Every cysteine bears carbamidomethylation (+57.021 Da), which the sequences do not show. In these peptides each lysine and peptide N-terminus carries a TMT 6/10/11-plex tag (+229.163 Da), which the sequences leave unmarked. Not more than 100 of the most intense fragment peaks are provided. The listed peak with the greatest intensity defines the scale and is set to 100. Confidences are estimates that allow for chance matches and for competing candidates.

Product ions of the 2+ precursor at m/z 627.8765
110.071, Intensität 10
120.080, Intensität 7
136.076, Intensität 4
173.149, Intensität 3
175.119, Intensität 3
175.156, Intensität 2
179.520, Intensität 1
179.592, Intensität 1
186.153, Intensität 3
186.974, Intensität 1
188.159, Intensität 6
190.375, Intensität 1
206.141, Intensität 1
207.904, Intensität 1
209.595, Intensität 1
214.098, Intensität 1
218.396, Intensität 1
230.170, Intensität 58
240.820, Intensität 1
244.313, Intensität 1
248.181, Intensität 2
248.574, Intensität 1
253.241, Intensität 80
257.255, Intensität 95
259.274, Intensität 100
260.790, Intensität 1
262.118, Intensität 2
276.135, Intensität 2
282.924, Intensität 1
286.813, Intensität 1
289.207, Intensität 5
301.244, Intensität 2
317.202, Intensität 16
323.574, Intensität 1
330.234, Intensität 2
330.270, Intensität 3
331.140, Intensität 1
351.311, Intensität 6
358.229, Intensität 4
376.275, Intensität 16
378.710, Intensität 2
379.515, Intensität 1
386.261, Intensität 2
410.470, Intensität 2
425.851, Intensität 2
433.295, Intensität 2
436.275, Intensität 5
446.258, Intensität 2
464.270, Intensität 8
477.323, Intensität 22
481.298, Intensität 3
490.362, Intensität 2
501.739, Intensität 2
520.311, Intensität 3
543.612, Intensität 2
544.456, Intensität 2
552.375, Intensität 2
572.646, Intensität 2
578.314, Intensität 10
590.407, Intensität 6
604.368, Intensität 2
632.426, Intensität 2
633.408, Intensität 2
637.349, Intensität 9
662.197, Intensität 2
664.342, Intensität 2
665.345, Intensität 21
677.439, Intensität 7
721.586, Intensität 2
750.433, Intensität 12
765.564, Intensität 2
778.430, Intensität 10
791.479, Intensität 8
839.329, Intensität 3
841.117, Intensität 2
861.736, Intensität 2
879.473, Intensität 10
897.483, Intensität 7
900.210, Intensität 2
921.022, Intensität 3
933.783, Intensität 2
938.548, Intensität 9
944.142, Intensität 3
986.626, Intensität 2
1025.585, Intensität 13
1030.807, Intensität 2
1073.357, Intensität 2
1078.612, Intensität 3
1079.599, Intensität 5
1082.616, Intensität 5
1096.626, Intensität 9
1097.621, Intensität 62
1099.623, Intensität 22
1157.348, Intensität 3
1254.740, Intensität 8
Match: SFNSITK
Certainty: high, 99%
Mods: only the fixed ones; Chemical formula: C51[13C]8H97N11[15N]2O16; Precursor error: -0.1 ppm; Intensity explained: 32%; Cleavages seen: 6 of 6; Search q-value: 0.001; Neutral mass: 1253.738 Da
Interpreted peaks: [(376.275, "y1"), (477.323, "y2"), (590.407, "y3"), (677.439, "y4"), (791.479, "y5"), (938.548, "y6"), (317.202, "b1"), (464.270, "b2"), (578.314, "b3"), (665.345, "b4"), (778.430, "b5"), (879.473, "b6"), (446.258, "b2-H2O"), (289.207, "a1"), (436.275, "a2"), (637.349, "a4"), (750.433, "a5"), (1254.740, "precursor"), (120.080, "Imm-F"), (230.170, "intact tag")]

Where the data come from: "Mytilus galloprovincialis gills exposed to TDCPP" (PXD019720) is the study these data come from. The specimen is from Mytilus galloprovincialis. Sample conditions: run type: fraction series; material: gills; mixed conditions: control, solvent control (acetone) and TDCPP 10 µg/L at 7 and 28 days; extract: high pH reversed-phase peptide fraction; fraction: fraction 7. The peptides come from proteins digested with trypsin. Acquisition instrument: LTQ Orbitrap Elite.